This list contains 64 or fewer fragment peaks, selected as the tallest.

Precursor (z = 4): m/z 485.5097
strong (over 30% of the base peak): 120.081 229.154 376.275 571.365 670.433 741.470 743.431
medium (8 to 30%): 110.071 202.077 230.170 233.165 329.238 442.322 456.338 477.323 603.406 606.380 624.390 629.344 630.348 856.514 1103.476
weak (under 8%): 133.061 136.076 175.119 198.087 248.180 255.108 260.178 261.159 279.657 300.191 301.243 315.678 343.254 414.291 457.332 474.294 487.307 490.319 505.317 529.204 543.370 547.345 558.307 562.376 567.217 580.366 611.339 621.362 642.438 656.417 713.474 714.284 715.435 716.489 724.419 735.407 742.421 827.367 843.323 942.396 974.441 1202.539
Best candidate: FINAEHDFEVIFTK(tmt) (99%)
Molecular formula: C89[13C]4H136N19[15N]O25
Calculated mass: 1938.0090 Da
Error: +0.4 ppm
Share of listed intensity explained: 32%
Backbone bonds with an ion: 8 of 13
Peak labels: 110.07 immonium H; 120.08 immonium F; 230.17 cleaved tag; 233.17 a2; 261.16 b2; 376.28 y1; 474.29 y6-H2O^2+; 477.32 y2; 529.20 int. EHDF; 606.38 y3-H2O; 624.39 y3; 827.37 b7; 974.44 b8; 1103.48 b9; 1202.54 b10

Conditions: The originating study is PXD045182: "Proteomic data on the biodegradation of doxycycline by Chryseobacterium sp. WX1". Sample: Chryseobacterium sp. P567. Recorded for this sample: strain: WX1; material: cells; time: 24 h; medium: doxycycline degradation medium. The enzyme used for digestion was trypsin. The measurements used Orbitrap Exploris 480 as the mass spectrometer and HCD for fragmentation.